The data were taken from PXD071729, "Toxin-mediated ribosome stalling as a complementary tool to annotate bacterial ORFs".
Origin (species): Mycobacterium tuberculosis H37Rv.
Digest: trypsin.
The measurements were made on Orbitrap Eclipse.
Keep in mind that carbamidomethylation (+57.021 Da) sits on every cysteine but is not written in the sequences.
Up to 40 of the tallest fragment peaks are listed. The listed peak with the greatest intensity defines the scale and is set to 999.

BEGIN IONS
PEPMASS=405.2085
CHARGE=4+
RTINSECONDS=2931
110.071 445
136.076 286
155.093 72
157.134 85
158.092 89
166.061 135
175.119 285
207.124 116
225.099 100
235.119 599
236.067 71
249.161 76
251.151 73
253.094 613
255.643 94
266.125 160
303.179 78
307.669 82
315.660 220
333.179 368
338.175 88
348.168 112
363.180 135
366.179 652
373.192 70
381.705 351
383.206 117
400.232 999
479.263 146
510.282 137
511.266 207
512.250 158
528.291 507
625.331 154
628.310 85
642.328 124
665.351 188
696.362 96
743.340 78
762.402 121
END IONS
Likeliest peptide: IDHLYVDPHQPGAR, probability 0.99
Calculated mass: 1616.8059 Da | Precursor mass error: -0.6 ppm | Bond coverage: 9 of 13 | Source protein: GDP-mannose 4,6-dehydratase (gmdA, P71790) | Neutral mass: 1616.805 Da | Residues the ladder does not order: I1-H3, V6-D7, G12-A13
What each peak is: y1 at 175.12, y3 at 303.18, y4 at 400.23, y5 at 528.29, y6 at 665.35, y6++ at 333.18, y7 at 762.40, y7++ at 381.71, b3 at 366.18, b4 at 479.26, b5 at 642.33, y1-NH3 at 158.09, y4-NH3 at 383.21, y5-NH3 at 511.27, y7-NH3++ at 373.19, b3-H2O at 348.17, internal-PH-CO at 207.12, internal-DH-CO at 225.10, internal-PH at 235.12, internal-HL at 251.15, internal-DH at 253.09, internal-HQ at 266.13, internal-PHQ at 363.18, imm H at 110.07, imm Y at 136.08